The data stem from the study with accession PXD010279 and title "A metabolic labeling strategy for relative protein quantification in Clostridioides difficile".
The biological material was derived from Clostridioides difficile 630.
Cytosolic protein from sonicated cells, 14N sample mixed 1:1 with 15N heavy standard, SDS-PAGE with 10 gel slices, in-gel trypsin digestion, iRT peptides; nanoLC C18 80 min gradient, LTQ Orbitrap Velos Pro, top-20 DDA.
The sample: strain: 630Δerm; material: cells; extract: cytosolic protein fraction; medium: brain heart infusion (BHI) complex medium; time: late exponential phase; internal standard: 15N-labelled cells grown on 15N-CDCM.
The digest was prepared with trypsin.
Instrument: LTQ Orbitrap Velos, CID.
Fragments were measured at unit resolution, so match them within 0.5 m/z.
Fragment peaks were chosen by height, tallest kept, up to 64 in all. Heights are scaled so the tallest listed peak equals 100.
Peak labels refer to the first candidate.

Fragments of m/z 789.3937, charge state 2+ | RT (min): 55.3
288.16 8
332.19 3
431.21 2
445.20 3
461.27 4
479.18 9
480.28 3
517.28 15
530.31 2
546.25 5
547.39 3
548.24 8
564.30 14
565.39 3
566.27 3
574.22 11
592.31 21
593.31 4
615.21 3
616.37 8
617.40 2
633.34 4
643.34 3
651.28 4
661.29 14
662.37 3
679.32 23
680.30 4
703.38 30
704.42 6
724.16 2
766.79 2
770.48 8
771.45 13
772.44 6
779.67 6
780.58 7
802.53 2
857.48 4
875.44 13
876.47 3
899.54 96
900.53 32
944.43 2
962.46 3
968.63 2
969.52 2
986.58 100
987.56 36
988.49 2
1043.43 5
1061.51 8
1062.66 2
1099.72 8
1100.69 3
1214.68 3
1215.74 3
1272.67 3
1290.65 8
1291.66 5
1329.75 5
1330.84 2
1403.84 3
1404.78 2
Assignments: y2 +IR (288.16), y4 +ND (517.28), y5 +V (616.37), y6 +S (703.38), y7 +V (802.53), y8 +P (899.54), y9 +S (986.58), y10 +I (1099.72), y11 +D (1214.68), y12 +D (1329.75), b4 (479.18), b5 +I (592.31), b6 +S (679.32), b8 +PV (875.44), b9 +S (962.46), b10 +V (1061.51), b12 +ND (1290.65), b13 +I (1403.84), y9-H2O (968.63), b4-H2O (461.27), b5-H2O (574.22), b6-H2O (661.29), b8-H2O (857.48), b9-H2O (944.43), b10-H2O (1043.43), b12-H2O (1272.67), a5 (564.30), a6 (651.28), parent-H2O²⁺ (780.58), b4 M+1 (480.28), b5 M+1 (593.31), y5 M+1 (617.40), b6-H2O M+1 (662.37), b6 M+1 (680.30), y6 M+1 (704.42), b8 M+1 (876.47), y8 M+1 (900.53), y9 M+1 (987.56), b10 M+1 (1062.66), y10 M+1 (1100.69), y11 M+1 (1215.74), b12 M+1 (1291.66), y12 M+1 (1330.84), b13 M+1 (1404.78)
Match: FTDDISPVSVNDIR
Certainty: 99%
Also possible: nothing close
PTMs: none | Precursor error: -0.3 ppm | Species: Clostridioides difficile | Order not shown by the fragments: F1-T2, N11-D12